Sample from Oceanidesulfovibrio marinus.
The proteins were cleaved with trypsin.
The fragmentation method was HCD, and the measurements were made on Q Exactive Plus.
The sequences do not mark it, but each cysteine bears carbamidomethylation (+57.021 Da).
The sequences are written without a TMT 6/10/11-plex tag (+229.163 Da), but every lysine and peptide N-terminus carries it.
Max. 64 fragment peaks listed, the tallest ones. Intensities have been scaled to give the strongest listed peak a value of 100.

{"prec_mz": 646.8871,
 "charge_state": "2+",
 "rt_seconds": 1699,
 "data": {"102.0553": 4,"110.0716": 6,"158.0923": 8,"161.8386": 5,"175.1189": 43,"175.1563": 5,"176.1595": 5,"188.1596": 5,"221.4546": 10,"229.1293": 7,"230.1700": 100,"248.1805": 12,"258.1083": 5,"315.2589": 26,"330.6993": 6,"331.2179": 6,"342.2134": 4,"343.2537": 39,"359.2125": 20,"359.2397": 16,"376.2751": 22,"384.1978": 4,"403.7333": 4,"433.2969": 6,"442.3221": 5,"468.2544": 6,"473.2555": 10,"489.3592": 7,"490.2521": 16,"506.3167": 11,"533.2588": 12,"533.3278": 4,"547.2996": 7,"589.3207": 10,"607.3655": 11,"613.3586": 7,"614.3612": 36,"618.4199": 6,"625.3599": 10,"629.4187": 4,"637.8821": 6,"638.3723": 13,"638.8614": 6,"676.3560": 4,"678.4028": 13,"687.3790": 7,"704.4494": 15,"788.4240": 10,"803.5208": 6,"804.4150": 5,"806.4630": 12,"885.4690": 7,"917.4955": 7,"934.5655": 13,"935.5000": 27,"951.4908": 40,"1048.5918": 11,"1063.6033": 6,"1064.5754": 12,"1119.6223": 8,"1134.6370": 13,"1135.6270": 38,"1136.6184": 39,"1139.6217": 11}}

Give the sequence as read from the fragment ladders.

With m/z 646.8871 and charge 2+, the precursor has a neutral mass of 1291.760 Da.

Start at 19.018 (water plus a proton) and follow the y series from the C-terminus:
y1 376.2751: +357.2573 = K(+229.16)
y2 489.3592: +113.0841 = L/I
y4 704.4494: +215.0902 = a gap that fits N + T, or Q + S (order open)
y5 803.5208: +99.0714 = V
y6 934.5655: +131.0447 = M
Mass difference, last y ion to MH+: 358.20 = E with the terminal +229.16

b ladder (N-terminus first), start = proton (1.007):
b1 359.2125: +358.2052 = E with the terminal +229.16
b2 490.2521: +131.0396 = M
b3 589.3207: +99.0686 = V
b4 676.3560: +87.0353 = S
b5 804.4150: +128.0590 = Q
b6 917.4955: +113.0805 = L/I
From the final b ion to the whole peptide (MH+ minus water): 357.26 = K(+229.16)

The peptide assignment is EMVSQLK, for which the calculated mass is 1291.758 Da. Telling L from I takes more than these masses.

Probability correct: 0.99
Interpreted peaks: 102.0553 [immonium E], 230.1700 [whole tag], 331.2179 [a1], 359.2125 [b1], 376.2751 [y1], 489.3592 [y2], 490.2521 [b2], 589.3207 [b3], 637.8821 [p-H2O++], 638.3723 [p-NH3++], 676.3560 [b4], 704.4494 [y4], 803.5208 [y5], 804.4150 [b5], 917.4955 [b6], 934.5655 [y6]